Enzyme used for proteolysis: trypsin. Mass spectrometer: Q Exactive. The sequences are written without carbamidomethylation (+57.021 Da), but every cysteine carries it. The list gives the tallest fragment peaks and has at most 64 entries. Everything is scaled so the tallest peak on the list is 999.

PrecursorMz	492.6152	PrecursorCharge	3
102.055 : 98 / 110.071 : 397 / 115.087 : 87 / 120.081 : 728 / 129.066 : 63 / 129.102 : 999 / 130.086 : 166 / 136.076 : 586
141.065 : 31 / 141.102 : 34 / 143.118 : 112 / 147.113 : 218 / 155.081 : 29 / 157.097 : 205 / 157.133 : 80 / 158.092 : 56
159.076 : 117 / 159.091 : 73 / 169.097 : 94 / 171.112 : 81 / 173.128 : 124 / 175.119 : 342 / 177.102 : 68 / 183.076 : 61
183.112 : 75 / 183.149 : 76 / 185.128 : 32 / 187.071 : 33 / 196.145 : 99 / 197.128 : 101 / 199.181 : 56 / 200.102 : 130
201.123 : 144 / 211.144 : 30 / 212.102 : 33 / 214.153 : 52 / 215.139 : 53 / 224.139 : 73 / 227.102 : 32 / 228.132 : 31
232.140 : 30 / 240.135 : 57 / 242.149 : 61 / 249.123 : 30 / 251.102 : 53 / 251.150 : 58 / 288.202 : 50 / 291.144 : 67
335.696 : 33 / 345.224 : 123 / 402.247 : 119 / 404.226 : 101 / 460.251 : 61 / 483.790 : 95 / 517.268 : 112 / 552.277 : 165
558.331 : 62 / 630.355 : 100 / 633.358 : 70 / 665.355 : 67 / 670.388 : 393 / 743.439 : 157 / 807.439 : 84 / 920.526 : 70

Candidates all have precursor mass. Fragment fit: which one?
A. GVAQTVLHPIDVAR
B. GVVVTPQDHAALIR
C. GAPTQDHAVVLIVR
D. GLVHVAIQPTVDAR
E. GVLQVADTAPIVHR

Chosen: A (GVAQTVLHPIDVAR). Tally of matched b and y ions: 10 for A, 3 for B, 2 for C, 4 for D and 2 for E.

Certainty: secure
Interpreted peaks:
y1 +R	175.119
y3 +VA	345.224
y4 +D	460.251
y6 +PI	670.388
y6++	335.696
y7 +H	807.439
y7++	404.226
y8 +L	920.526
b2 +GV	157.097
b3 +A	228.132
y1-NH3	158.092
a2	129.102
Imm-H	110.071